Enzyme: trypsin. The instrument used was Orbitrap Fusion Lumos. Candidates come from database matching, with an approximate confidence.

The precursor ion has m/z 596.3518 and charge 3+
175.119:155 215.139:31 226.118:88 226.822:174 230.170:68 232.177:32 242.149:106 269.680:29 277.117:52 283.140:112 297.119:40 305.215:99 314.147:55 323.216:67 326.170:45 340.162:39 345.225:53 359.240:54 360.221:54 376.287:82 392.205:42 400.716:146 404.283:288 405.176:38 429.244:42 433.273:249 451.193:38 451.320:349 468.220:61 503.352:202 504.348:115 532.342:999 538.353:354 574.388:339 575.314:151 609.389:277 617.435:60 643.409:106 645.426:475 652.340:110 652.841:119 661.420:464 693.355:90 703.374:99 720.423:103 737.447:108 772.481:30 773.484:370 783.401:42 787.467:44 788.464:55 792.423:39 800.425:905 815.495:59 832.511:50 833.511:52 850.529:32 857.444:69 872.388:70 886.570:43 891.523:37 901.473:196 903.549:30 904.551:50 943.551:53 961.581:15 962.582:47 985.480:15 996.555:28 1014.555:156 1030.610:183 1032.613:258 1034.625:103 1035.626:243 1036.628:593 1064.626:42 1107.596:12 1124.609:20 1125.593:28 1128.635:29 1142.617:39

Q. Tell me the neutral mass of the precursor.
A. A neutral mass of 1786.034 Da follows from (m/z − 1.00728) × 3.

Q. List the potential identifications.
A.
* (+304.21)-GAVIQLTPQTEAVR | high, 99%

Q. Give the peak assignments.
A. 175.119 (y1), 305.215 (whole tag), 345.225 (y3), 392.205 (y7-NH3++), 400.716 (y7++), 433.273 (b2), 504.348 (a3), 532.342 (b3), 575.314 (y5), 617.435 (a4), 645.426 (b4), 703.374 (y6), 773.484 (b5), 783.401 (y7-NH3), 800.425 (y7), 886.570 (b6), 901.473 (y8), 996.555 (y9-H2O), 1014.555 (y9), 1124.609 (y10-H2O), 1125.593 (y10-NH3), 1142.617 (y10)
Apparently also in the isolation window: (+304.21)-VVASPGQGQQFEIQASK(+304.21), charge 4, m/z 596.34; its peaks: 451.320 (y1), 503.352 (b2), 538.353 (y2), 574.388 (b3), 609.389 (y3), 661.420 (b4), 737.447 (y4), 815.495 (b6), 850.529 (y5), 943.551 (b7), 1128.635 (b9)